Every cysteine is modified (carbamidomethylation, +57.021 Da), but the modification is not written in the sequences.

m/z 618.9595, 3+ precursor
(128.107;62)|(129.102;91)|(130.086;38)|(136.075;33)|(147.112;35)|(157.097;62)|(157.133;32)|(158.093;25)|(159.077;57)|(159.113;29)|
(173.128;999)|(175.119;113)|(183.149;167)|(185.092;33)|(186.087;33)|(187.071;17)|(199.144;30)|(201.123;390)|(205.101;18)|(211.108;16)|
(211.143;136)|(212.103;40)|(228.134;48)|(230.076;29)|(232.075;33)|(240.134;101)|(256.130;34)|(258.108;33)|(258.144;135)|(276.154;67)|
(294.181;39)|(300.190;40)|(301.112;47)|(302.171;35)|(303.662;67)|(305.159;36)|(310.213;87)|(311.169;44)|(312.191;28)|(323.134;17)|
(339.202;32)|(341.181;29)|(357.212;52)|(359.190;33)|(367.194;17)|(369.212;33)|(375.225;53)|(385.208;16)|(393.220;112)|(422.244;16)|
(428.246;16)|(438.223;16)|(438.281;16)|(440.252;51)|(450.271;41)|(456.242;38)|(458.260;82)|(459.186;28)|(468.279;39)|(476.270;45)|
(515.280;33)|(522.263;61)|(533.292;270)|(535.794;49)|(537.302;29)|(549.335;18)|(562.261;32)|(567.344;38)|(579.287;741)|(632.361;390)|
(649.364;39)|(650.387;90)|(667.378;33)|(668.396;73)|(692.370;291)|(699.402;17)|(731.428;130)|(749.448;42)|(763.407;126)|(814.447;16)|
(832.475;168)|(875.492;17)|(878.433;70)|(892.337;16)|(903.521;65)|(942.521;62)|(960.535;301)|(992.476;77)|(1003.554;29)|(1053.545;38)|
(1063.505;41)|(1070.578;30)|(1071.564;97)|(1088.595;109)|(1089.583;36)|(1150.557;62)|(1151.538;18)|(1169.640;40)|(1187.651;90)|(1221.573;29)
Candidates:
1) SITTACASANDAIGEAFR 99%
Chemical formula: C76H123N23O29S; Monoisotopic mass: 1853.8578 Da; Precursor error: -0.6 ppm; Explained intensity: 44%; Backbone bonds with an ion: 13 of 17; Protein: 3-oxoacyl-[acyl-carrier-protein] synthase 2 (fabF, A0AAX1K2D4); Position in protein: 159-176; Taxon: Streptococcus mutans; Neutral mass: 1853.857 Da; Residues the ladder does not order: S1-I2, T4-C6, A16-F17
Matched peaks:
175.12	y(1)
393.22	y(3)
522.26	y(4)
579.29	y(5)
692.37	y(6)
763.41	y(7)
878.43	y(8)
992.48	y(9)
1063.51	y(10)
1150.56	y(11)
1221.57	y(12)
201.12	b(2)
302.17	b(3)
158.09	y(1)-NH3
305.16	y(2)-NH3
562.26	y(5)-NH3
385.21	b(4)-H2O
456.24	b(5)-H2O
173.13	a(2)
159.08	internal AS
186.09	internal AN
187.07	internal DA
230.08	internal ND
232.08	internal AC
258.11	internal GEA
301.11	internal AND
Another precursor seems to contribute: TVVGTPIVQGATVVGTVEK, charge 3, m/z 619.02; its peaks: y(1) 147.11, y(2) 276.15, b(3) 300.19, b(4) 357.21, y(3) 375.23, b(5) 458.26, y(4) 476.27, y(5) 533.29, y(6) 632.36, b(7) 668.40, y(7) 731.43, y(8) 832.48, y(10) 960.54, y(11) 1088.60

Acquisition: The analysed material came from Streptococcus mutans serotype C. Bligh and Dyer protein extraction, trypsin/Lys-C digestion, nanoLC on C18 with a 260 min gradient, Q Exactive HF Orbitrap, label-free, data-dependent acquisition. The sample: material: cytoplasmic membrane; medium: Terleckyj defined medium; genotype: wild type. Cleavage enzyme: trypsin. MS used: Q Exactive HF.